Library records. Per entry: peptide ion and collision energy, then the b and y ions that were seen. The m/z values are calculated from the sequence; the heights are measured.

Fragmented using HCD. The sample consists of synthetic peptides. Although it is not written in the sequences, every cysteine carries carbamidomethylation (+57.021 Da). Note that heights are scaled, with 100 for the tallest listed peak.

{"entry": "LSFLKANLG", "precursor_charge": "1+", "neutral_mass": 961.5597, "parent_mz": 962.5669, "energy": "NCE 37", "x": [189.123, 201.123, 303.166, 348.192, 374.203, 461.276, 502.298, 589.371, 615.382, 660.408, 774.451], "I": [9, 44, 12, 100, 6, 16, 41, 6, 6, 56, 19], "assignment": ["y2", "b2", "y3", "b3", "y4", "b4", "y5", "b5", "y6", "b6", "b7"]}

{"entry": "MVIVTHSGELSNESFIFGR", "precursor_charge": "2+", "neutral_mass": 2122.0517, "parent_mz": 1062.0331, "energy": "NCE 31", "x": [175.119, 231.116, 232.140, 344.200, 379.209, 443.269, 544.316, 681.375, 726.393, 768.407, 790.379, 840.902, 890.437, 954.471, 969.479, 1056.511, 1169.595, 1298.638, 1355.659, 1442.691, 1579.750, 1680.798], "I": [7, 100, 12, 76, 22, 17, 12, 7, 17, 15, 20, 17, 10, 12, 12, 22, 20, 10, 44, 63, 29, 22], "assignment": ["y1", "b2", "y2", "b3", "y3", "b4", "b5", "b6", "y6", "b7", "y14²⁺", "y15²⁺", "y16²⁺", "b9", "y8", "y9", "y10", "y11", "y12", "y13", "y14", "y15"]}

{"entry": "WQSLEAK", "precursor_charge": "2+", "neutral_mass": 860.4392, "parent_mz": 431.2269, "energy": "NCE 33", "x": [147.113, 218.150, 315.145, 347.193, 460.277, 515.261, 547.309, 675.367], "I": [36, 100, 8, 27, 19, 7, 79, 36], "assignment": ["y1", "y2", "b2", "y3", "y4", "b4", "y5", "y6"]}

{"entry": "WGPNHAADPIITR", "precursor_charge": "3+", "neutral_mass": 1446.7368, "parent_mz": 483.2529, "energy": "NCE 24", "x": [175.119, 195.129, 244.108, 276.167, 296.635, 300.197, 332.154, 357.711, 367.672, 389.251, 425.186, 473.712, 497.277, 502.335, 530.254, 554.299, 592.263, 599.388, 602.825, 631.336, 714.414, 734.337, 785.452, 849.364, 856.489, 946.417, 993.548, 1059.501], "I": [4, 2, 11, 10, 3, 86, 6, 8, 5, 73, 30, 9, 9, 22, 3, 3, 3, 92, 42, 100, 15, 4, 16, 17, 7, 2, 1, 1], "assignment": ["y1", "y3²⁺", "b2", "y2", "b5²⁺", "y5²⁺", "b6²⁺", "y6²⁺", "b7²⁺", "y3", "b8²⁺", "b9²⁺", "y9²⁺", "y4", "b10²⁺", "y10²⁺", "b5", "y5", "y11²⁺", "y12²⁺", "y6", "b7", "y7", "b8", "y8", "b9", "y9", "b10"]}

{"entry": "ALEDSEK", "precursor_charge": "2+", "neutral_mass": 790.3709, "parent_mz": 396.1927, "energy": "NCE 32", "x": [147.113, 185.128, 276.155, 360.674, 363.187, 478.214, 607.257, 720.341], "I": [35, 29, 12, 2, 43, 33, 100, 20], "assignment": ["y1", "b2", "y2", "y6²⁺", "y3", "y4", "y5", "y6"]}

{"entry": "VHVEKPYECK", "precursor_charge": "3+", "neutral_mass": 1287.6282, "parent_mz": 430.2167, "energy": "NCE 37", "x": [147.113, 233.126, 237.135, 307.143, 336.203, 348.655, 412.702, 436.186, 465.246, 526.758, 595.287, 599.249, 696.302, 824.397, 953.440], "I": [13, 22, 100, 62, 16, 15, 4, 18, 4, 3, 1, 32, 58, 7, 4], "assignment": ["y1", "b4²⁺", "b2", "y2", "b3", "y5²⁺", "y6²⁺", "y3", "b4", "y8²⁺", "y9²⁺", "y4", "y5", "y6", "y7"]}

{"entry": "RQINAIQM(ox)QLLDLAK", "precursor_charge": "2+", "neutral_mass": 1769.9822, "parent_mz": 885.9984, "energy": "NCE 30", "x": [147.113, 218.150, 331.234, 398.251, 446.261, 486.258, 512.294, 550.287, 559.345, 583.331, 606.830, 663.372, 672.429, 696.415, 720.885, 824.474, 971.509, 1099.568, 1212.652, 1325.736, 1440.763, 1624.884], "I": [78, 100, 100, 22, 56, 33, 22, 67, 33, 33, 67, 11, 11, 89, 33, 67, 22, 22, 22, 22, 44, 22], "assignment": ["y1", "y2", "y3", "b3", "y4", "b8²⁺", "b4", "b9²⁺", "y5", "b5", "b10²⁺", "b11²⁺", "y6", "b6", "b12²⁺", "b7", "b8", "b9", "b10", "b11", "b12", "b14"]}

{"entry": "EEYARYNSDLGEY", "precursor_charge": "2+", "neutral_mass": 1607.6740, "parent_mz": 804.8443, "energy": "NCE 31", "x": [182.081, 259.092, 311.124, 368.145, 422.156, 481.229, 564.733, 621.275, 649.294, 649.786, 812.357, 926.400, 1013.432, 1116.496, 1128.459, 1187.533, 1241.543, 1298.565, 1350.596, 1427.607], "I": [74, 19, 5, 9, 3, 4, 7, 3, 12, 4, 6, 14, 9, 3, 100, 7, 39, 40, 10, 16], "assignment": ["y1", "b2", "y2", "y3", "b3", "y4", "b9²⁺", "b10²⁺", "b5", "b11²⁺", "b6", "b7", "b8", "y9", "b9", "y10", "b10", "b11", "y11", "b12"]}